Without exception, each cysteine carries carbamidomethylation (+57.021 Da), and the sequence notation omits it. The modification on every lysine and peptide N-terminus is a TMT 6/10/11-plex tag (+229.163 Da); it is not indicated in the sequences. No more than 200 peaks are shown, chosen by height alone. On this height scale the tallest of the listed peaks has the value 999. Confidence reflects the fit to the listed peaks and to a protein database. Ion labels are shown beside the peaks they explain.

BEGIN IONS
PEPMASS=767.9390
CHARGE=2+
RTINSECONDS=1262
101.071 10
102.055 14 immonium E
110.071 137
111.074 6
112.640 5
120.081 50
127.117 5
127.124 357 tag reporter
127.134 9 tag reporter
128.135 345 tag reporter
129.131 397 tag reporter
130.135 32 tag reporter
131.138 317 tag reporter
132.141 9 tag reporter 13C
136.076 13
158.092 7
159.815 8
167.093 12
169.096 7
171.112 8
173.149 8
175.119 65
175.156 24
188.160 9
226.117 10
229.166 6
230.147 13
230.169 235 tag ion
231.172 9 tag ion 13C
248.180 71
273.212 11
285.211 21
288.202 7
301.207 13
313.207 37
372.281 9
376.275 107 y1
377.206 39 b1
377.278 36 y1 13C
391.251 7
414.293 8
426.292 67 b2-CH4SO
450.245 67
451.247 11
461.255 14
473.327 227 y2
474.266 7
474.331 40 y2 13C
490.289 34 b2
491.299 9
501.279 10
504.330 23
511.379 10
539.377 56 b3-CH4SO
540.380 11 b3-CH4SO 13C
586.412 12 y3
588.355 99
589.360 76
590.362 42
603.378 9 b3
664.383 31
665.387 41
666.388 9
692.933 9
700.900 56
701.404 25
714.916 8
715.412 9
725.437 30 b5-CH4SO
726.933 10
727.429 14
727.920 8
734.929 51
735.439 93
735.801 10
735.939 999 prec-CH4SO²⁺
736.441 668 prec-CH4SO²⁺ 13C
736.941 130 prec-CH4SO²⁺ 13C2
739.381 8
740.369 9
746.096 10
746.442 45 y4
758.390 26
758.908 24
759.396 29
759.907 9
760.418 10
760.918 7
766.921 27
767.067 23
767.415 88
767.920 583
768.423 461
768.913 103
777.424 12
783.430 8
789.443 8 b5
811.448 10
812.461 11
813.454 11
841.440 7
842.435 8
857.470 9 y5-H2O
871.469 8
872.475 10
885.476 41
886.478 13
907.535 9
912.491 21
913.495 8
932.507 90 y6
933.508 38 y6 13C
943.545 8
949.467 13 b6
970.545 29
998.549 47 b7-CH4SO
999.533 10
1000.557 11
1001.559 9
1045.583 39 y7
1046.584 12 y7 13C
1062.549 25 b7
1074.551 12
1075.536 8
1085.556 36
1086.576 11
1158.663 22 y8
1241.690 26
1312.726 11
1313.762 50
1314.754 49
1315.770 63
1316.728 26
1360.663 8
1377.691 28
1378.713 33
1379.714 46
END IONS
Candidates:
1. M[Oxidation]LIGECLPK, probability 0.99
Chemical formula: C62[13C]8H121N13[15N]2O18S2
Calculated mass: 1533.8665 Da
Bonds covered: 7 of 8
From protein: DNA-directed RNA polymerase subunit beta' (rpoC, A0A3T1CE65)
Residues: 586-594
Organism: Qipengyuania flava
Precursor neutral mass: 1533.863 Da

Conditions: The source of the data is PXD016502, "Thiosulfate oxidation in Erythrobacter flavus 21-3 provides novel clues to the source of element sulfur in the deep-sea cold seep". Organism(s): Qipengyuania flava. The study asks how the cold-seep bacterium Erythrobacter flavus 21-3, which lacks the Sox complex, oxidises thiosulfate and makes zero-valent sulfur. TMT proteomics compared cells grown in 2216E medium with or without 40 mM thiosulfate, harvested at 18 h and 36 h, in three biological replicates. Candidate genes were then tested with knockout mutants. The sample: strain: 21-3; genome: CP032228; material: cells; genotype: wild type; medium: 2216E marine broth in artificial seawater. The digesting enzyme was trypsin. The fragmentation method was HCD, and the measurements were made on Q Exactive Plus.